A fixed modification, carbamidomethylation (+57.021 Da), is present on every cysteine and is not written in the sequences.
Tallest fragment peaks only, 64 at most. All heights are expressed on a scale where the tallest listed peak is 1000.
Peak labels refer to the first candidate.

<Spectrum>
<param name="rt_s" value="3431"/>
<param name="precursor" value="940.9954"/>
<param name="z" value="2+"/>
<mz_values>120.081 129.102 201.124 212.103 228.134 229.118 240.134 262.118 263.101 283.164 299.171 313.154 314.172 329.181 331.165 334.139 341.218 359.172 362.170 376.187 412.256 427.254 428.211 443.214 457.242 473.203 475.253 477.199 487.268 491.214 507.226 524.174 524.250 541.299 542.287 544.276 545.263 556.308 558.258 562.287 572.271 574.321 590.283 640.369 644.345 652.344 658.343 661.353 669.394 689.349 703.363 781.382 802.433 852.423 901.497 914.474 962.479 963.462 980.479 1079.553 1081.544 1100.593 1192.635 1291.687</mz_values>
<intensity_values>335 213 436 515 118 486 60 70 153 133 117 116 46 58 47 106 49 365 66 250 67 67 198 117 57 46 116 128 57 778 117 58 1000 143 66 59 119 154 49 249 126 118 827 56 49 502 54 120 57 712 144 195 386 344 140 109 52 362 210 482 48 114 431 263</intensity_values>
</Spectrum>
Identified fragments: y2 (313.154), y4 (524.250), y5 (652.344), y6 (781.382), y7 (852.423), y8 (980.479), y9 (1079.553), y10 (1192.635), y11 (1291.687), b2 (229.118), b3 (376.187), b4 (491.214), b5 (590.283), b6 (689.349), b7 (802.433), b8 (901.497), b10 (1100.593), y4-NH3 (507.226), y8-H2O (962.479), y8-NH3 (963.462), b4-H2O (473.203), b5-H2O (572.271), a2 (201.124), a5 (562.287), a6 (661.353), int. PN (212.103), int. VQ (228.134), int. NF (262.118), int. FD (263.101), int. VQA (299.171), int. DVV (314.172), int. AEK (329.181), int. IVQ (341.218), int. PNF (359.172), int. FDV (362.170), int. IVQA (412.256), int. DVVI (427.254), int. VQAE (428.211), int. QAEK (457.242), int. LFDV (475.253), int. KPNF (487.268), immonium F (120.081)
Candidates, best first:
1) DLFDVVIVQAEKPNFF, 0.99
Elemental formula: C90H133N19O25 | Explained intensity: 84% | Bonds covered: 12 of 15 | Species: Homo sapiens | Order not fixed by the main ion series: D1-L2, P13-N14

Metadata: This sample is of Homo sapiens origin. Frag. method: HCD.